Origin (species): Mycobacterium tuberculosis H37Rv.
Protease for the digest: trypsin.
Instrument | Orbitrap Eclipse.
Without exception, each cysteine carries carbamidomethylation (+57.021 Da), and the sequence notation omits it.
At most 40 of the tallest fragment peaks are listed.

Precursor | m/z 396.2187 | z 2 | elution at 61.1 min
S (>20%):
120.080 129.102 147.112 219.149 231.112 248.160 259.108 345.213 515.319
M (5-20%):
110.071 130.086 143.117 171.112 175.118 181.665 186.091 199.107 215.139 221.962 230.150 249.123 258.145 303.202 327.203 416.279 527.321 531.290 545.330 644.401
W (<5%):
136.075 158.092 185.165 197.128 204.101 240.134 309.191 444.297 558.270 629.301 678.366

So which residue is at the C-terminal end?
K = lysine.

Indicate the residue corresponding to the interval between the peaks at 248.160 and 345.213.
The difference is 97.053, which corresponds to proline (P), residue mass 97.053.

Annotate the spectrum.
F immonium = 120.08 | y1-H2O = 129.10 | y1-NH3 = 130.09 | int. GL-CO = 143.12 | y1 = 147.11 | int. GL = 171.11 | int. PT = 199.11 | y2-H2O = 230.15 | y2 = 248.16 | a2 = 249.12 | b2-H2O = 259.11 | y3-H2O = 327.20 | y3 = 345.21 | y5 = 515.32

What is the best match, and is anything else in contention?
EFGLPTK - very likely